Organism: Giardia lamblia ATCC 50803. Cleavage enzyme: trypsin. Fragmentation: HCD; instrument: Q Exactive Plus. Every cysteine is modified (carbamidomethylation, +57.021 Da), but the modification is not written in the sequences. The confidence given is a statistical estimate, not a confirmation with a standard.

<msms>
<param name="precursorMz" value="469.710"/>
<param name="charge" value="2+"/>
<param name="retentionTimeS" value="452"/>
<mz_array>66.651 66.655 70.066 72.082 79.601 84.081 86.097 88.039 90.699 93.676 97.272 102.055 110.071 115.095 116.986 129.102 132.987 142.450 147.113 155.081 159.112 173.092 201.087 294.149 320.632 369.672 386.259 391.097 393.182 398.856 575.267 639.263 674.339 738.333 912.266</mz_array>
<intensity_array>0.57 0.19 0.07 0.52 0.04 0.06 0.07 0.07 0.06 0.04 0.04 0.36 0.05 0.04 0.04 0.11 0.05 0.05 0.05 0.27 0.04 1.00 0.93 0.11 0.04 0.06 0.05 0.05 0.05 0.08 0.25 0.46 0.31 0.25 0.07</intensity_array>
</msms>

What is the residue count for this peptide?
Number of residues: 8.

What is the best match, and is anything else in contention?
* AEVSEEM(ox)K: confident

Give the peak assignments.
147.113	y1 +K
294.149	y2 +M(ox)
639.263	y5 +SEE
738.333	y6 +V
369.672	y6++
201.087	b2 +AE
129.102	y1-H2O
575.267	y5-CH4SO
674.339	y6-CH4SO
173.092	a2
72.082	imm(V)
84.081	imm(K-NH3)
102.055	imm(E)

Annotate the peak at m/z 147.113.
The peak at m/z 147.113 is y1: the last residue (K), charge 1+.

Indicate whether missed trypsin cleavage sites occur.
No site was missed.